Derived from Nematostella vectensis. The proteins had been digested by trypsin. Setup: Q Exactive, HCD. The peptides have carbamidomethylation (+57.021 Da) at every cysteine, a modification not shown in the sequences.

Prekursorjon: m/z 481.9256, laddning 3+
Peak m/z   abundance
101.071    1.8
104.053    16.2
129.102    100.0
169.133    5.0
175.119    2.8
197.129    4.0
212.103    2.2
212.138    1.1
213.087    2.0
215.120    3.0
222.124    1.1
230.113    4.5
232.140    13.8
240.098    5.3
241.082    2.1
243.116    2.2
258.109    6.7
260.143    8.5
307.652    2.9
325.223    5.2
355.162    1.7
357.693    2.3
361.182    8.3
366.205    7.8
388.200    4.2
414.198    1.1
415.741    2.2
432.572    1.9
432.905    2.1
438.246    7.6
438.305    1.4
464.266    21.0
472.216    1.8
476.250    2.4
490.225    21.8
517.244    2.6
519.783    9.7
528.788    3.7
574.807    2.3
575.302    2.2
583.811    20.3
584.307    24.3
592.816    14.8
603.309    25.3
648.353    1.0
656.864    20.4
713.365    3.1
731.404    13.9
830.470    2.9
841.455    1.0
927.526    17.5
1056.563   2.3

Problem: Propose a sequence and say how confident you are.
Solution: MKQEPVKIEEGR
Posterior probability: 99%

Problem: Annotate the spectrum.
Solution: 101.071: imm. Q; 104.053: imm. M; 169.133: internal PV-28; 175.119: y1; 197.129: internal PV; 230.113: internal QE-28; 232.140: y2; 240.098: internal QE-18; 243.116: b2-17; 258.109: internal QE; 260.143: b2; 307.652: b5^2+; 325.223: internal PVK; 355.162: internal QEP; 357.693: y6-17^2+; 361.182: y3; 366.205: y6^2+; 388.200: b3; 415.741: y7^2+; 438.246: y11^3+; 438.305: internal PVKI; 464.266: y8^2+; 472.216: y4-18; 476.250: p-17^3+; 490.225: y4; 517.244: b4; 519.783: y9-18^2+; 528.788: y9^2+; 583.811: y10-18^2+; 584.307: y10-17^2+; 592.816: y10^2+; 603.309: y5; 648.353: y11-17^2+; 656.864: y11^2+; 713.365: b6; 731.404: y6; 830.470: y7; 841.455: b7; 927.526: y8; 1056.563: y9